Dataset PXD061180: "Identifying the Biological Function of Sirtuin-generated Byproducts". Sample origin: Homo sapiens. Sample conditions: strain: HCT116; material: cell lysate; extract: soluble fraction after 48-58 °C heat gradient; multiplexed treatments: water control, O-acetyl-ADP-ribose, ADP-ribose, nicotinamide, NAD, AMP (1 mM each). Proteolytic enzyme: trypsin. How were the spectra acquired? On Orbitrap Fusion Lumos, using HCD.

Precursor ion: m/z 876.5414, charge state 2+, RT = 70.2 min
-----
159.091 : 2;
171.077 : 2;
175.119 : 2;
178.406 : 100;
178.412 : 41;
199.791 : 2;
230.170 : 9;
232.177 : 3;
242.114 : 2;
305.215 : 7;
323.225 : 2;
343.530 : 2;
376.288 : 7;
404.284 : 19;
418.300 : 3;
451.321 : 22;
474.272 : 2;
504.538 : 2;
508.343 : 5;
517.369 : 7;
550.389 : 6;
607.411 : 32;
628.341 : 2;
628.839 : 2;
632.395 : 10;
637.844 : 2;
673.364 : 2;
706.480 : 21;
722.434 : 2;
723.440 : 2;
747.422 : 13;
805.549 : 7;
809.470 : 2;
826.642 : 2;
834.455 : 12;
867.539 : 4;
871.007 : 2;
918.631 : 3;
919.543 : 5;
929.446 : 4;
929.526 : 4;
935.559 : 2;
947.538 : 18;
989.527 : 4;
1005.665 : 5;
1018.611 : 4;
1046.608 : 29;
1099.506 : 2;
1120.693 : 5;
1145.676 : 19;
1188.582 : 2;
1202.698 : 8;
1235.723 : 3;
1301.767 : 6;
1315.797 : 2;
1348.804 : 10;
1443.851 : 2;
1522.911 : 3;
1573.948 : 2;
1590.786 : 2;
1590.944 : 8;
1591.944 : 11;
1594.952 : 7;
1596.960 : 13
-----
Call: (tmtpro)-VIDDSLVVGVK(tmtpro)
Confidence: 99%
Also possible: n/a
Molecular formula: C67[13C]14H140N14[15N]4O23
Calculated mass: 1751.0690 Da
Share of listed intensity explained: 53%
Cleavages seen: 10 of 10
Protein match: Fanconi anemia group B protein (FANCB, Q8NB91)
Position in protein: 482-492
Order not fixed by the main ion series: none
Peaks accounted for:
451.321	y1
550.389	y2
607.411	y3
706.480	y4
805.549	y5
918.631	y6
1005.665	y7
1120.693	y8
1235.723	y9
1348.804	y10
404.284	b1
517.369	b2
632.395	b3
747.422	b4
834.455	b5
947.538	b6
1046.608	b7
1145.676	b8
1202.698	b9
1301.767	b10
929.526	b6-H2O
376.288	a1
919.543	a6
1018.611	a7
867.539	precursor-H2O^2+
305.215	intact tag